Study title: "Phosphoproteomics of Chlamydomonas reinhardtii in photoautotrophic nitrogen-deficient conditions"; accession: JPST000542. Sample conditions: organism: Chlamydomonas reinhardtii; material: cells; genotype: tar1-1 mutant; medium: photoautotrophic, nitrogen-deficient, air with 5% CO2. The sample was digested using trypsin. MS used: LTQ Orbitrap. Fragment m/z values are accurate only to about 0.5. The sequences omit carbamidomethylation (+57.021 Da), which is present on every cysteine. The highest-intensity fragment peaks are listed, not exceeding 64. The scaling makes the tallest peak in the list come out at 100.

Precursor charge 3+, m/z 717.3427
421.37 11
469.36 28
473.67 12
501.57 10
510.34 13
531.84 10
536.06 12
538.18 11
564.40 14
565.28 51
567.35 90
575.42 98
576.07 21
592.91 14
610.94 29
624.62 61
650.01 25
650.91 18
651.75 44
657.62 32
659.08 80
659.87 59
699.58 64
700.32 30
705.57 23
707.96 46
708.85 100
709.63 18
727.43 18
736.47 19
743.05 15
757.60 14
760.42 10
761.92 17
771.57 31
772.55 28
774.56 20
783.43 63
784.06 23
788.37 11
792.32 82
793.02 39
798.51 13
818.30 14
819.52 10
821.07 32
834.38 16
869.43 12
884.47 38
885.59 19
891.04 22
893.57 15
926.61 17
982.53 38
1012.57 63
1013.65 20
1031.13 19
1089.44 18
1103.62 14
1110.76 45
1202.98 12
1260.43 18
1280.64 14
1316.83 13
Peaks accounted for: y4+ 510.34 | y5+ 567.35 | y8+ 834.38 | y12++ 531.84 | y14+ 1280.64 | b16+ 1316.83 | b16++ 659.08 | b19++ 792.32 | b20++ 821.07 | y5-H3PO4+ 469.36 | b13-H2O++ 564.40 | b14-H2O++ 592.91 | b16-H2O++ 650.01 | b19-H2O++ 783.43 | b21++ or y21-H3PO4++ 869.43
Best candidate: RSAGTGVGALAM(ox)GGGGPGIGPAS(ph)R
How sure: probable, 90%
Chemical formula: C84H145N30O32PS
Monoisotopic mass: 2149.0100 Da
Cleavages seen: 5 of 23
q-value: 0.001
Precursor neutral mass: 2149.006 Da